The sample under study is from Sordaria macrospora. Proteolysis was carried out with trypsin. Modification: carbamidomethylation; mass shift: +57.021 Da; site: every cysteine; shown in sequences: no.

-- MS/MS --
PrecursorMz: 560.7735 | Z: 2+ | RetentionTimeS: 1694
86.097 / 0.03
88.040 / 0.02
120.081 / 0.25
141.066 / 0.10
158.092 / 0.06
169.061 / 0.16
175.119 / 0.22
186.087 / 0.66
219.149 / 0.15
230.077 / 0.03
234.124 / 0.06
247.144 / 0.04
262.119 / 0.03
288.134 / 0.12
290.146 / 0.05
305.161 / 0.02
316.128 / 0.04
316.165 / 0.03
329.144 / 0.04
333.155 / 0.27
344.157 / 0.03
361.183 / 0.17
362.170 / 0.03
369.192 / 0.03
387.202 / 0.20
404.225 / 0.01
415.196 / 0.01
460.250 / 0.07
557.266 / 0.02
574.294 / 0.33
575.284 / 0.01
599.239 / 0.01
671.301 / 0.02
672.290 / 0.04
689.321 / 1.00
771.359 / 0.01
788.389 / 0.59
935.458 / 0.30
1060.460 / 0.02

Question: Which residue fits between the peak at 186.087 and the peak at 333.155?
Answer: Delta = 147.068; match: phenylalanine (F) (residue mass 147.068).

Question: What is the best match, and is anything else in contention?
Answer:
- ANFVDNVADR | confident

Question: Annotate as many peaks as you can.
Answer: 175.119 y1; 290.146 y2; 361.183 y3; 460.250 y4; 574.294 y5; 689.321 y6; 788.389 y7; 935.458 y8; 186.087 b2; 333.155 b3; 344.157 y3-NH3; 557.266 y5-NH3; 672.290 y6-NH3; 771.359 y7-NH3; 169.061 b2-NH3; 316.128 b3-NH3; 415.196 b4-NH3; 158.092 a2; 305.161 a3; 219.149 int FV-CO; 230.077 int DN; 234.124 int NF-CO; 247.144 int FV; 262.119 int NF; 329.144 int VDN; 362.170 int FVD; 88.040 D immonium; 120.081 F immonium

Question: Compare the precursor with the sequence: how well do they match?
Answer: Computed m/z 560.7727, giving +1.4 ppm error.

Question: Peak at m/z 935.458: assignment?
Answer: You are looking at y8 at m/z 935.458, which corresponds to the last 8 residues (FVDNVADR), charge 1+.

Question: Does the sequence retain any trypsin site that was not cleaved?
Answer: None.

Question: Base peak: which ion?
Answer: The signal at m/z 689.321 corresponds to y6, namely the last 6 residues (DNVADR), charge 1+.